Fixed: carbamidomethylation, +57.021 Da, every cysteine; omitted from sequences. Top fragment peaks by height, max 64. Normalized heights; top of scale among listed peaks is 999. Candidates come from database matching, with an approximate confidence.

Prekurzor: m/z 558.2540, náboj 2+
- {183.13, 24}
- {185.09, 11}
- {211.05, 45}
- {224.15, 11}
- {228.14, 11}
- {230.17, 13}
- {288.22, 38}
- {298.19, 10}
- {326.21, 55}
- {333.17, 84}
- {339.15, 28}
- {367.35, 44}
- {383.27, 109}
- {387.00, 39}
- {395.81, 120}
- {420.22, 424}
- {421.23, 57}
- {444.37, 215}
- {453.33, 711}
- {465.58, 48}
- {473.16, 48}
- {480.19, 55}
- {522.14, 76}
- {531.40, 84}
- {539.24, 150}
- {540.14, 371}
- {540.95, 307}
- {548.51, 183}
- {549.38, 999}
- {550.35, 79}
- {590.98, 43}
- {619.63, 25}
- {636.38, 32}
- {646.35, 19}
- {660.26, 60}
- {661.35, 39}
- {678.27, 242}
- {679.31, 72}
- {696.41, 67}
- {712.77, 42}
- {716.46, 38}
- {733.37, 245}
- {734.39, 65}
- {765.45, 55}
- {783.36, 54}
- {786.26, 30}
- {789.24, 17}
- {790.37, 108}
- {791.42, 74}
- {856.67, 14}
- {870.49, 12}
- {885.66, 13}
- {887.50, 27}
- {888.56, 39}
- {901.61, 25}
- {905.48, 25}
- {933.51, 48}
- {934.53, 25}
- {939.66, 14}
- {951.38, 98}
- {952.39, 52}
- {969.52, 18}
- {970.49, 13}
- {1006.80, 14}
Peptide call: (pyro)-QVDGPSESWK
Assignment confidence: very high, 99%
Other possibilities: n/a
Molecular formula: C49H70N12O18
Calculated mass: 1114.4931 Da
Mass error: +0.3 ppm
Intensity explained: 50%
Bonds covered: 6 of 9
Neutral mass: 1114.493 Da
Annotated peaks: a_2+ (183.13), b_2+ (211.05), a_3+ (298.19), b_3+ (326.21), y_2+ (333.17), y_6++ (367.35), b_4+ (383.27), y_7++ (395.81), y_3+ (420.22), y_3+ isotope (421.23), y_8-H2O++ (444.37), y_8++ (453.33), b_5+ (480.19), a_6+ (539.24), y_5+ (636.38), b_7-H2O+ (678.27), b_7+ (696.41), y_6+ (733.37), y_6+ isotope (734.39), b_8-H2O+ (765.45), b_8+ (783.36), y_7+ (790.37), y_8-H2O+ (887.50), y_8+ (905.48), b_9-H2O+ (951.38)

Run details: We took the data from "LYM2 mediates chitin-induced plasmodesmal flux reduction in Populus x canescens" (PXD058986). Species of origin: Populus tremula x Populus alba. Sample conditions: strain: INRA 717-1B4; material: leaf; extract: chitin bead affinity pull-down, SDS-PAGE gel slice in-gel tryptic digest. For digestion, trypsin was used. Source instrument: LTQ Orbitrap Velos. MS2 resolution: low (0.5 m/z tolerance).